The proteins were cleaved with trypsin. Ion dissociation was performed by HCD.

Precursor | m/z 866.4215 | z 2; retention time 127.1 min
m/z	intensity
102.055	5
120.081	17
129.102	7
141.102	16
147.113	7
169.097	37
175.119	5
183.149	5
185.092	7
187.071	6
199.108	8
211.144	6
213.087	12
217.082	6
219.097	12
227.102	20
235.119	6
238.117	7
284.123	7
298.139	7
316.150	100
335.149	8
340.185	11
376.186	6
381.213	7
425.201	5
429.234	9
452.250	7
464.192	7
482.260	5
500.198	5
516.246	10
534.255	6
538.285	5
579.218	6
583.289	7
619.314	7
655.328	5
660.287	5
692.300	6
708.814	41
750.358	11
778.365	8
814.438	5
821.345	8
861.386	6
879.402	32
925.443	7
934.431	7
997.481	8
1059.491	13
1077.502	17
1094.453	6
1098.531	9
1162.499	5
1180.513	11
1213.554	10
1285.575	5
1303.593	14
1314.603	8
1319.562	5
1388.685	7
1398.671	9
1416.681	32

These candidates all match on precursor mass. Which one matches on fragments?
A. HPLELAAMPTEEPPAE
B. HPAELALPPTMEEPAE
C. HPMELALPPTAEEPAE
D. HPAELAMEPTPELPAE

Option D.

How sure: high
Assigned peaks:
y2 219.097
y3 316.150
y4 429.234
y6 655.328
b2 235.119
b6 619.314
b7 750.358
b8 879.402
b10 1077.502
b12 1303.593
b13 1416.681
y3-H2O 298.139
b8-H2O 861.386
b10-H2O 1059.491
b12-H2O 1285.575
b13-H2O 1398.671
a13 1388.685
int PEL 340.185
int EPTP 425.201
int PAELA 482.260
int PTPEL 538.285
imm E 102.055